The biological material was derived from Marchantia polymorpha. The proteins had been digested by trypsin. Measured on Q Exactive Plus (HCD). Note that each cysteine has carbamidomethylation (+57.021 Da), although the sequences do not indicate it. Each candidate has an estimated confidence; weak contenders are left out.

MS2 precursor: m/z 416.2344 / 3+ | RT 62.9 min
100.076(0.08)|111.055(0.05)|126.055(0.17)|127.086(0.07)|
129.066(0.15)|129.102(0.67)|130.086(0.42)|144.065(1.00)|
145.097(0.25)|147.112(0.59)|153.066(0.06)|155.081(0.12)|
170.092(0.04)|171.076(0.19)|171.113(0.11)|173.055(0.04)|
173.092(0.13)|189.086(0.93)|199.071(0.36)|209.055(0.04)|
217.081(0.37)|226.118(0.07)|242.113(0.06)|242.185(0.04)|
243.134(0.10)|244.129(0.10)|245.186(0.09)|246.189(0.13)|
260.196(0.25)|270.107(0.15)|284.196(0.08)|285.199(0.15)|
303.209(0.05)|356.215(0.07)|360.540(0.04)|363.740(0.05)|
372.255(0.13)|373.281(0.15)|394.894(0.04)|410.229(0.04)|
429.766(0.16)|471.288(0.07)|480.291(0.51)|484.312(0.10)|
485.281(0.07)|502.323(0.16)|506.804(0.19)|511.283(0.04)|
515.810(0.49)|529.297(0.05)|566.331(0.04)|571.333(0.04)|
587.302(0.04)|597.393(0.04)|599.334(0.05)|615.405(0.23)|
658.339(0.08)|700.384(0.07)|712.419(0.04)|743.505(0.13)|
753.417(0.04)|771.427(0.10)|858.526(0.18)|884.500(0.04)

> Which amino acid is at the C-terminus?
Lysine (K).

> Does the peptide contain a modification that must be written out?
None.

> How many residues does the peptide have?
The peptide is 11 residues long.

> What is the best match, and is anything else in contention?
DTATDKLELLK - 99%

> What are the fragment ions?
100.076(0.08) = ?|111.055(0.05) = ?|126.055(0.17) = ?|127.086(0.07) = ?|
129.066(0.15) = ?|129.102(0.67) = y(1)-H2O|130.086(0.42) = y(1)-NH3|144.065(1.00) = ?|
145.097(0.25) = internal-TA-CO|147.112(0.59) = y(1)|153.066(0.06) = ?|155.081(0.12) = internal-TA-H2O|
170.092(0.04) = ?|171.076(0.19) = ?|171.113(0.11) = ?|173.055(0.04) = ?|
173.092(0.13) = internal-TA|189.086(0.93) = a(2)|199.071(0.36) = b(2)-H2O|209.055(0.04) = ?|
217.081(0.37) = b(2)|226.118(0.07) = ?|242.113(0.06) = ?|242.185(0.04) = y(2)-H2O|
243.134(0.10) = internal-LE|244.129(0.10) = internal-DK|245.186(0.09) = ?|246.189(0.13) = ?|
260.196(0.25) = y(2)|270.107(0.15) = b(3)-H2O|284.196(0.08) = ?|285.199(0.15) = ?|
303.209(0.05) = ?|356.215(0.07) = internal-LEL|360.540(0.04) = ?|363.740(0.05) = y(6)-NH3(2+)|
372.255(0.13) = y(6)(2+)|373.281(0.15) = y(3)|394.894(0.04) = ?|410.229(0.04) = p-H2O(3+)|
429.766(0.16) = y(7)(2+)|471.288(0.07) = y(8)-H2O(2+)|480.291(0.51) = y(8)(2+)|484.312(0.10) = y(4)-H2O|
485.281(0.07) = ?|502.323(0.16) = y(4)|506.804(0.19) = y(9)-H2O(2+)|511.283(0.04) = ?|
515.810(0.49) = y(9)(2+)|529.297(0.05) = ?|566.331(0.04) = y(10)(2+)|571.333(0.04) = ?|
587.302(0.04) = ?|597.393(0.04) = y(5)-H2O|599.334(0.05) = ?|615.405(0.23) = y(5)|
658.339(0.08) = ?|700.384(0.07) = ?|712.419(0.04) = ?|743.505(0.13) = y(6)|
753.417(0.04) = ?|771.427(0.10) = ?|858.526(0.18) = y(7)|884.500(0.04) = ?

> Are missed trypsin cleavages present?
The count is 1, after K6.

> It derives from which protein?
ArsA/GET3 Anion-transporting ATPase-like domain-containing protein (Mp_3g10760, A0AAF6AZG9), residues 329 to 339 (shared; other genes: 1).

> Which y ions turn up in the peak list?
y1, y2, y3, y4, y5, y6, y7, y8, y9 and y10.

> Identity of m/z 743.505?
At m/z 743.505: y(6), corresponding to the last 6 residues (KLELLK), charge 1+.